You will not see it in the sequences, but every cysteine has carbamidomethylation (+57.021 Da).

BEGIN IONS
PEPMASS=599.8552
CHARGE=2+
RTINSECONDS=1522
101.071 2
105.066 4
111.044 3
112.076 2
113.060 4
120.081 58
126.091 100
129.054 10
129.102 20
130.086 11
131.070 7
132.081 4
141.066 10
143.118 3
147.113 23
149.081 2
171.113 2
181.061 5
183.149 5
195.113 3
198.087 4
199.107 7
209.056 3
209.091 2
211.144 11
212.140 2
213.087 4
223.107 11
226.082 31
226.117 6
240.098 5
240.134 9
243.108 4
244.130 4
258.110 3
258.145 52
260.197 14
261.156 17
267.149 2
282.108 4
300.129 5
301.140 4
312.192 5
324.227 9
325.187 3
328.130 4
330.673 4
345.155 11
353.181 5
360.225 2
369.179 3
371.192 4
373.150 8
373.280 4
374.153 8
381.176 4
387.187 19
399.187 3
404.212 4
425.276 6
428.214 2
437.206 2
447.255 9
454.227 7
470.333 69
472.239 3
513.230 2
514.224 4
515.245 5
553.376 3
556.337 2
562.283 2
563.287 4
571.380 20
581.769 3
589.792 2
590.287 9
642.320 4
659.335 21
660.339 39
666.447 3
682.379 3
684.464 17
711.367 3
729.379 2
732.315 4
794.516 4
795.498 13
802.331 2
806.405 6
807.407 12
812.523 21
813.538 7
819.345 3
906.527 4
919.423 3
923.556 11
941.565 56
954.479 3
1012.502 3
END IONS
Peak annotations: 101.071: imm Q, 129.102: y1-H2O, 130.086: y1-NH3, 147.113: y1, 240.134: b2-H2O, 258.145: b2, 260.197: y2, 312.192: LTP internal, 324.227: PLI internal, 353.181: EQL-H2O internal, 369.179: b3-H2O, 371.192: EQL internal, 373.280: y3, 387.187: b3, 425.276: LTPL internal, 470.333: y4, 472.239: EQLT internal, 515.245: b4, 553.376: y5-H2O, 571.380: y5, 684.464: y6, 711.367: b6-H2O, 729.379: b6, 794.516: y7-H2O, 795.498: y7-NH3, 812.523: y7, 923.556: y8-H2O, 941.565: y8
Top hit: (+42.01)-SKEQLTPLIK, 0.90; SK(+42.01)EQLTPLIK, 0.10
Modified residues: acetylation on the N-terminus; Monoisotopic mass: 1197.6969 Da; Mass error: -0.9 ppm; Share of listed intensity explained: 42%; Source protein: Apolipoprotein A-II (APOA2, P02652); Protein positions: 68-77; Organism: Homo sapiens; Measured neutral mass: 1197.696 Da

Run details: The analysed material came from Homo sapiens. The study compares the proteome of high density lipoprotein (HDL) particles from patients with chronic heart failure (NYHA class IIIb) with that from healthy controls, asking how HDL composition relates to its impaired vascular function. HDL from 5 controls and 5 patients was analysed by two-dimensional LC-MS/MS, with each sample split into 7 strong cation exchange salt-step fractions. The sample: material: high density lipoprotein (HDL) particles; clinical group: chronic heart failure, NYHA class IIIb; fraction: SCX salt step 10 mM; method: 2D SCX/RP LC-MS/MS, Q Exactive. Protein digestion was performed with trypsin. The data were collected using HCD fragmentation.